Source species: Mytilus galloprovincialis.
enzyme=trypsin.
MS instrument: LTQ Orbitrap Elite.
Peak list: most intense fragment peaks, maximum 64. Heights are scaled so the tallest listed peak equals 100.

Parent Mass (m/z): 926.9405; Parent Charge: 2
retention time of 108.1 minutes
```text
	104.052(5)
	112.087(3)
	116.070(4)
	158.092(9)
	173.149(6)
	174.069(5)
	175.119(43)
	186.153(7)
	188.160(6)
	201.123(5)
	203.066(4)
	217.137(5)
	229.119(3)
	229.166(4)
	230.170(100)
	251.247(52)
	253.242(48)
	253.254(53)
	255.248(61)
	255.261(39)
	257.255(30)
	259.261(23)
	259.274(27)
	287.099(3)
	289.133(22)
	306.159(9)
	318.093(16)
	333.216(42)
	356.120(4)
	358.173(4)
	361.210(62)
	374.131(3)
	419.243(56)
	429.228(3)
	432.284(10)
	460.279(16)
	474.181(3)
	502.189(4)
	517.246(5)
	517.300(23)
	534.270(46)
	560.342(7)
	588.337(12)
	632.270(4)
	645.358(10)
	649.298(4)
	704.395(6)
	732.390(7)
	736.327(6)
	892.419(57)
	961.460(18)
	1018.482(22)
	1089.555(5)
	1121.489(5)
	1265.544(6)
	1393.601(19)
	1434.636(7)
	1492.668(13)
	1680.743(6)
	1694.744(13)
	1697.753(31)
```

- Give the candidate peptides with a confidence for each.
  [TMT6plex]-MVGAGSGGDGVSDDIMR - almost certain

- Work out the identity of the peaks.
  104.05 is immonium M; 112.09 is immonium R-NH3; 158.09 is y_1-NH3; 175.12 is y_1; 201.12 is internal DI-CO; 203.07 is internal SD; 229.12 is internal DI; 230.17 is cleaved tag; 287.10 is internal GGDG; 289.13 is y_2-NH3; 306.16 is y_2; 318.09 is internal SDD; 333.22 is a_1; 361.21 is b_1; 419.24 is y_3; 432.28 is a_2; 460.28 is b_2; 517.25 is y_4-NH3; 517.30 is b_3; 534.27 is y_4; 560.34 is a_4; 588.34 is b_4; 632.27 is y_5-NH3; 645.36 is b_5; 649.30 is y_5; 704.40 is a_6; 732.39 is b_6; 736.33 is y_6; 892.42 is y_8; 961.46 is b_9; 1018.48 is b_10; 1121.49 is y_11; 1265.54 is y_13; 1393.60 is y_15; 1434.64 is b_14; 1492.67 is y_16

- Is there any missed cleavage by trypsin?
  No missed cleavages.

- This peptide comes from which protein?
  Dyp-type peroxidase C-terminal domain-containing protein (MGAL_10B038734, A0A8B6GYJ9), residues 347 to 363.

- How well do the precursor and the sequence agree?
  Expected m/z 926.9402; deviation +0.4 ppm.

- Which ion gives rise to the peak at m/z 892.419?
  Identity of m/z 892.419: y_8 - the last 8 residues (GVSDDIMR), charge 1+.